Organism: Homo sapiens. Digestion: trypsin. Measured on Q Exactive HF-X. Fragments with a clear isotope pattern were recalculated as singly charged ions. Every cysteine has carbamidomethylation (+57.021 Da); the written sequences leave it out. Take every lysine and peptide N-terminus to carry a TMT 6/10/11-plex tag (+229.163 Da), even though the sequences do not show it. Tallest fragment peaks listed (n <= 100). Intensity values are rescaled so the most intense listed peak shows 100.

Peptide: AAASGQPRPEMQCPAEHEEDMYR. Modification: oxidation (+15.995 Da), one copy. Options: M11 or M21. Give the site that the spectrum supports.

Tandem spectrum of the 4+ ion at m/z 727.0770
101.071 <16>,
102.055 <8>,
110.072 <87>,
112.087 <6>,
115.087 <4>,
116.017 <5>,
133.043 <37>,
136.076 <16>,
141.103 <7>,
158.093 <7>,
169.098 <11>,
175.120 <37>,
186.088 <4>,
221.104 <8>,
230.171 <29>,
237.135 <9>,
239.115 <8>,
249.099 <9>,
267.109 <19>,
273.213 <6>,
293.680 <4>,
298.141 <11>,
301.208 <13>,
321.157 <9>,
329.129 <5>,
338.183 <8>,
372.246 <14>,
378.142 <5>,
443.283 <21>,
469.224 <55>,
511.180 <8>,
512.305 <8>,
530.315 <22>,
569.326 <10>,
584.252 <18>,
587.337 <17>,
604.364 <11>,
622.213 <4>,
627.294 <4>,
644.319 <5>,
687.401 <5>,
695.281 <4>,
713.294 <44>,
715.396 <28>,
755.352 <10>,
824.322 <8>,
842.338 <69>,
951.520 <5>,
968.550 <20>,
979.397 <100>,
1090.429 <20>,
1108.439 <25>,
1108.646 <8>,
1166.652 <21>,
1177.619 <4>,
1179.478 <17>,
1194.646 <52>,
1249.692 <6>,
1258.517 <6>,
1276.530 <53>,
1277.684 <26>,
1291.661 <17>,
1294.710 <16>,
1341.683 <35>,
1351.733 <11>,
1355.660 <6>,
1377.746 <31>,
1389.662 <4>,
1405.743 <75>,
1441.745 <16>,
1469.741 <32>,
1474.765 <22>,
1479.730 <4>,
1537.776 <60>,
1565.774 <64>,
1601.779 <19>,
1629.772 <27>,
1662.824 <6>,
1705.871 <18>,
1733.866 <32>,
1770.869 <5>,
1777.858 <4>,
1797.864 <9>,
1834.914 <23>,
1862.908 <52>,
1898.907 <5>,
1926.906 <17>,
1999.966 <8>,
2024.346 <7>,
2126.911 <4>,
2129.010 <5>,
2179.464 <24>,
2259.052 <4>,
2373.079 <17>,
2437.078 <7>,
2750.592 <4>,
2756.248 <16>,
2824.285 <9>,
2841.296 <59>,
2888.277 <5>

It is M11, and not M21, that fits y3 at 469.224, y6 at 842.338 and y7 at 979.397. M11 bears the modification, and the peptide is AAASGQPRPEM(ox)QCPAEHEEDMYR.

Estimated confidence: 0.99
Annotated peaks: y1 (175.120), y2 (338.183), y3 (469.224), y4 (584.252), y5 (713.294), y6 (842.338), y7 (979.397), y8 (1108.439), y9 (1179.478), y10 (1276.530), b1 (301.208), b2 (372.246), b3 (443.283), b4 (530.315), b5 (587.337), b6 (715.396), b8 (968.550), b10 (1194.646), b11 (1341.683), b12 (1469.741), b13 (1629.772), b15 (1797.864), b16 (1926.906), b20 (2437.078), y1-17 (158.093), y2-17 (321.157), y5-18 (695.281), y6-18 (824.322), y8-18 (1090.429), y10-18 (1258.517), y17-64 (2126.911), b4-18 (512.305), b5-18 (569.326), b8-17 (951.520), b10-17 (1177.619), b11-64 (1277.684), b12-64 (1405.743), b13-64 (1565.774), b14-64 (1662.824), b15-64 (1733.866), b16-64 (1862.908), b17-64 (1999.966), b18-64 (2129.010), b20-64 (2373.079), a1 (273.213), a6 (687.401), a10 (1166.652), a12 (1441.745), a13 (1601.779), a16 (1898.907), internal PA-28 (141.103), internal PA (169.098), internal GQ (186.088), internal EH-28 (239.115), internal EH-18 (249.099), internal EH (267.109), internal PAE (298.141), internal CPA (329.129), internal HEED (511.180), internal PRPEM(ox) (627.294), internal PRPEM(ox)Q (755.352), imm. Q (101.071), imm. E (102.055), imm. H (110.072), imm. R-17 (112.087), imm. C(cam) (133.043), imm. Y (136.076), cleaved tag (230.171)